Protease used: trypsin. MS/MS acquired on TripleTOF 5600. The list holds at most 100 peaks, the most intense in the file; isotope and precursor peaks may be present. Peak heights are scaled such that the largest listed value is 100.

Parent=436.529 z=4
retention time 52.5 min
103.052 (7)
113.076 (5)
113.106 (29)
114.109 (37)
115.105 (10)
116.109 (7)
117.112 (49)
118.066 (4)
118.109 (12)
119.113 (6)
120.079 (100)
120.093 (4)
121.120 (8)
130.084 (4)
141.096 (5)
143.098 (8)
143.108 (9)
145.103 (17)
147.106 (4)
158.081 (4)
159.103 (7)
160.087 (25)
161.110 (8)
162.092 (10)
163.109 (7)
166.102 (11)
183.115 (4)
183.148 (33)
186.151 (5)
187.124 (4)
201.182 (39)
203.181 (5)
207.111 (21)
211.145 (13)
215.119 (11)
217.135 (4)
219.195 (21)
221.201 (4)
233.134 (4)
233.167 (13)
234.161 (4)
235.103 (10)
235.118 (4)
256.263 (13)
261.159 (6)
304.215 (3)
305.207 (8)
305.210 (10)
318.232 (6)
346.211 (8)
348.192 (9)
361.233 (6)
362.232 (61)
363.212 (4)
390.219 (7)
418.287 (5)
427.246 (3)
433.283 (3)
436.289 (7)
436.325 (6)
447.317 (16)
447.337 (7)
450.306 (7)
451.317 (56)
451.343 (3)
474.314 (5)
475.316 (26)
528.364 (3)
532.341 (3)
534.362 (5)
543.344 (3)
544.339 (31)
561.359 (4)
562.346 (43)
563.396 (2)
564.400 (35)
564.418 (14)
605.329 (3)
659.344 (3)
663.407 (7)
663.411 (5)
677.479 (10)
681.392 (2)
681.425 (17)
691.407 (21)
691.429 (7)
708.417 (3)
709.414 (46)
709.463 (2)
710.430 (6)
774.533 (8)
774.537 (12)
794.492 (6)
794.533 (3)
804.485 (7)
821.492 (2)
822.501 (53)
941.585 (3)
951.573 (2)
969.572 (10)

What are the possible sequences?
(itraq8)-GLSFLFPLLK(itraq8)
P(correct): 99%

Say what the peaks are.
113.106 -> reporter ion, 114.109 -> reporter ion, 115.105 -> reporter ion, 116.109 -> reporter ion, 117.112 -> reporter ion, 118.109 -> reporter ion, 119.113 -> reporter ion, 121.120 -> reporter ion, 183.148 -> internal PL-CO, 211.145 -> internal PL, 261.159 -> internal FL, 305.210 -> whole tag, 348.192 -> internal LSF, 362.232 -> b1, 447.317 -> a2, 451.317 -> y1, 475.316 -> b2, 544.339 -> b3-H2O, 562.346 -> b3, 564.400 -> y2, 677.479 -> y3, 681.425 -> a4, 691.407 -> b4-H2O, 691.429 -> y9++, 709.414 -> b4, 774.537 -> y4, 804.485 -> b5-H2O, 822.501 -> b5, 969.572 -> b6